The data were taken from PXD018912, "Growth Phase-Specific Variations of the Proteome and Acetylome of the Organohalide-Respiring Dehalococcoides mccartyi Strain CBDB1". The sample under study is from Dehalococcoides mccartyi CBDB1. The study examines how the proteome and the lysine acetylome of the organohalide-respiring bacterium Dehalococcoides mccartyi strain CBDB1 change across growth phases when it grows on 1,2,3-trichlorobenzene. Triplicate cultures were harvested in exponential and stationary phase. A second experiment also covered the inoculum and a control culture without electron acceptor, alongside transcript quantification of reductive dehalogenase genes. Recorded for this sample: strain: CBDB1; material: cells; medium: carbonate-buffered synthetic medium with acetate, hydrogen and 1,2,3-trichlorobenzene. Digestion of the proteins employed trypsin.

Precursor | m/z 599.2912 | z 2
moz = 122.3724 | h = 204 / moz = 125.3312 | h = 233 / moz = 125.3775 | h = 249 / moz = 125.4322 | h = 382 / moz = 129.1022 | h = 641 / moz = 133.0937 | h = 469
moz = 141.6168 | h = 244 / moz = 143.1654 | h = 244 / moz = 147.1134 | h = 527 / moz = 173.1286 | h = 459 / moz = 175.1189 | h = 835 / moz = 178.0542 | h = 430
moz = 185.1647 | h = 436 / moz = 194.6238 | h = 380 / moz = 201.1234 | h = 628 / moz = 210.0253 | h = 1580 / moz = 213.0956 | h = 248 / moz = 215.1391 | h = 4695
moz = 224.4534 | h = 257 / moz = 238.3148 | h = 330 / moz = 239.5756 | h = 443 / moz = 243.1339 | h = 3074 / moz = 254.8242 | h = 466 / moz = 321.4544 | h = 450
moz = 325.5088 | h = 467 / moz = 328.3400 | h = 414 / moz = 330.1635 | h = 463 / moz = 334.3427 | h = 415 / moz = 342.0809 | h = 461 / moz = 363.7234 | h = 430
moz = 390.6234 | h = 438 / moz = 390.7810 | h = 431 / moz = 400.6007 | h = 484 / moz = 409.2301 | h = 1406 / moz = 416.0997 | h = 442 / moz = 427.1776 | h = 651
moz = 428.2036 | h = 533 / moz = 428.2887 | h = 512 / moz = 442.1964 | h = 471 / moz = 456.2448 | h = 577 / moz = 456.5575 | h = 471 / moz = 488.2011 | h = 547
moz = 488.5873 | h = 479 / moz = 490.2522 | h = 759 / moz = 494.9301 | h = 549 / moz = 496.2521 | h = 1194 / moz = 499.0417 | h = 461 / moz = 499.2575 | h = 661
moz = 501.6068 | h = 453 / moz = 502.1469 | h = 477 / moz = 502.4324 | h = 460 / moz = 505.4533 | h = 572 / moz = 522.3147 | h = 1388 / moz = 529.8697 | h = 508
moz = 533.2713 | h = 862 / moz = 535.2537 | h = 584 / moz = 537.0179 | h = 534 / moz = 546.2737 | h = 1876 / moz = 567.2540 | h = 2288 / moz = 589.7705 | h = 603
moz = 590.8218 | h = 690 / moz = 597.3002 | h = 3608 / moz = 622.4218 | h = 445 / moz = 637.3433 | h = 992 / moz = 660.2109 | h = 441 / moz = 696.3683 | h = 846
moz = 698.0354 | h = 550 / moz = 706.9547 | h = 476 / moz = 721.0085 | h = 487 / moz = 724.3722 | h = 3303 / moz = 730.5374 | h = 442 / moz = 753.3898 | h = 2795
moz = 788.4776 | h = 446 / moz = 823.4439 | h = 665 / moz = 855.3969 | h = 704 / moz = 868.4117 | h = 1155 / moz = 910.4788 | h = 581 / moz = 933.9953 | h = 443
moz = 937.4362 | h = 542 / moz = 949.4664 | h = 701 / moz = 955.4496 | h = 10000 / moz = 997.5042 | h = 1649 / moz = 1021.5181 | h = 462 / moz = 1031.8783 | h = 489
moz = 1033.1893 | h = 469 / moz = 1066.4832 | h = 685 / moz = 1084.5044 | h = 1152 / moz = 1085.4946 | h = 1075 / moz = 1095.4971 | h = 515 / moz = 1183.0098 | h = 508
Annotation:
| m/z | ion |
|---|---|
| 175.1189 | y1 |
| 215.1391 | a2 |
| 243.1339 | b2 |
| 330.1635 | b3 |
| 496.2521 | y4 |
| 597.3002 | y5 |
| 696.3683 | y6 |
| 753.3898 | y7 |
| 868.4117 | y8 |
| 937.4362 | y9-H2O |
| 955.4496 | y9 |
| 1066.4832 | y10-H2O |
Interpretation: IESDGVTYTGR (almost certain, 99%)
Modified residues: none | Precursor mass error: +0.4 ppm | Explained intensity: 38% | From protein: 2-isopropylmalate synthase (leuA, A0A916KMD5) | Residues: 467-477 | Taxon: Dehalococcoides mccartyi | Neutral mass: 1196.568 Da | Order taken from the database: I1-E2, Y8-G10